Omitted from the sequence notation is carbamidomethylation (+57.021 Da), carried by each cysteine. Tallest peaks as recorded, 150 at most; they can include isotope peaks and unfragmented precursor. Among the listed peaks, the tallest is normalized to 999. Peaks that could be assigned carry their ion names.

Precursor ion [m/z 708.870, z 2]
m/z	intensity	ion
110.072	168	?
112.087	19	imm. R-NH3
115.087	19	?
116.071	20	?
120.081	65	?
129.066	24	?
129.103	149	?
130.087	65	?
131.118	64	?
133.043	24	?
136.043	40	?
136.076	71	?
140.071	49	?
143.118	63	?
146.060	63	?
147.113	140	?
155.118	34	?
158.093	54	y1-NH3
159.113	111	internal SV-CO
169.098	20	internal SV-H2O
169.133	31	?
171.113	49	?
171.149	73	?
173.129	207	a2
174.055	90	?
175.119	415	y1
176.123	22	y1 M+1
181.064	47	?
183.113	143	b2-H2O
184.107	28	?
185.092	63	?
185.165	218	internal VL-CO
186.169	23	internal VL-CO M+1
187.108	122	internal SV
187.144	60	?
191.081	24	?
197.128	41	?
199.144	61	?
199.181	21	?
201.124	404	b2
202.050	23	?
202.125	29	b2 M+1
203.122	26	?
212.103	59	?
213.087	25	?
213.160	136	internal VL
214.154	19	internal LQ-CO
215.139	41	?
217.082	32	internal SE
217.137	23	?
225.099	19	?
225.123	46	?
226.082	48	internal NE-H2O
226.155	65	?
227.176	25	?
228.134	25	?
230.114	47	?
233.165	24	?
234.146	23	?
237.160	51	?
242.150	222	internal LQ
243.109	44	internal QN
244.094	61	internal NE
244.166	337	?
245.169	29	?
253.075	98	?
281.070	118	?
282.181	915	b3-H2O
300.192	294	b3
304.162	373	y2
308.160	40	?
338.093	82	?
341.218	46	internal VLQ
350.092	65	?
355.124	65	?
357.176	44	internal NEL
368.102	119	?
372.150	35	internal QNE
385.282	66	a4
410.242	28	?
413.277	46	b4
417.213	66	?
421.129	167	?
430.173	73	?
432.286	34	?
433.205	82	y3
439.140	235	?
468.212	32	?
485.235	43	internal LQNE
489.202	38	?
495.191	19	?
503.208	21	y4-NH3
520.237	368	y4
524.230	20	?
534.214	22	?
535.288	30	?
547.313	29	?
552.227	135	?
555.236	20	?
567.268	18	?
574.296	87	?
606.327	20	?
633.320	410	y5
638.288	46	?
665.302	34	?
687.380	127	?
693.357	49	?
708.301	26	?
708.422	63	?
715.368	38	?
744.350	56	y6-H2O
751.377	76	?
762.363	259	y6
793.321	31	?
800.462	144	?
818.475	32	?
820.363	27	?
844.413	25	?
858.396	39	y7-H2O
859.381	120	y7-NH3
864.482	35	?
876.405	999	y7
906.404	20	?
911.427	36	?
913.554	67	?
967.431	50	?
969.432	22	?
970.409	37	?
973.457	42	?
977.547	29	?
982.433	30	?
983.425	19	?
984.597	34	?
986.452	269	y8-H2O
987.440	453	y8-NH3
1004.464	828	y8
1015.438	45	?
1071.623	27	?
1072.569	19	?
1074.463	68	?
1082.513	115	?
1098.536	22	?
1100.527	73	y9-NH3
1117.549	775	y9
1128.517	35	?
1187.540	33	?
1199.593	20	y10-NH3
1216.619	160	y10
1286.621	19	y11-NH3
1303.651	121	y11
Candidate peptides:
1) LSVLQNELSEER | 99%
Chemical formula: C59H101N17O23; Bond coverage: 11 of 11; Measured neutral mass: 1415.725 Da

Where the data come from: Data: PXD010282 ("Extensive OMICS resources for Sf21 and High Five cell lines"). Organisms in this study: Spodoptera frugiperda and Trichoplusia ni. The sample: strain: Sf21; material: cells; extract: tryptic peptides, high pH reversed-phase prefractionated; method: MaxQuant Andromeda peak list, HCD FTMS. Protein digestion was performed with trypsin. The software merged each recognised isotope cluster into one peak at charge 1.